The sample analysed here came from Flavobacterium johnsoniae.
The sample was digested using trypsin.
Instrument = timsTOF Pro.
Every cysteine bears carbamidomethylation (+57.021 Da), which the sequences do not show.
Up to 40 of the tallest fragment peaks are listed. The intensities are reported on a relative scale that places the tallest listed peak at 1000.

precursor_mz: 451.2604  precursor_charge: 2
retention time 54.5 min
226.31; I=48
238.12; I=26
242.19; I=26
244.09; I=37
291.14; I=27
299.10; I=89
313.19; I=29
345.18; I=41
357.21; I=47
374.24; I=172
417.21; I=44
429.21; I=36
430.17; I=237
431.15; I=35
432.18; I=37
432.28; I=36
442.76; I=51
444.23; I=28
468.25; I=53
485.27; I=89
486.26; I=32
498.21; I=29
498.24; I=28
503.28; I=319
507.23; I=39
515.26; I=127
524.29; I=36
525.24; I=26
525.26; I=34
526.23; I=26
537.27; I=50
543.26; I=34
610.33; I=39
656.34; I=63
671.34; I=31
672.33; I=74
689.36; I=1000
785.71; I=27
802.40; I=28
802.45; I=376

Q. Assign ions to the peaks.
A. 374.24 [y3], 503.28 [y4], 689.36 [y5], 345.18 [y5++], 802.45 [y6], 242.19 [y2-H2O], 485.27 [y4-H2O], 486.26 [y4-NH3], 672.33 [y5-NH3], 244.09 [EN internal], 429.21 [LWE internal], 430.17 [WEN internal]

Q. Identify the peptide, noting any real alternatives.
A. VLWENLK
Reliability: 0.99
Alternative assignments: none

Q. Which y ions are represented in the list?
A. y3, y4, y5 and y6.

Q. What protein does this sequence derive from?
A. Histidine kinase (BKM63_13555, A0A1J7CPG2), residues 74 to 80; the same sequence is also encoded elsewhere (other genes: 1).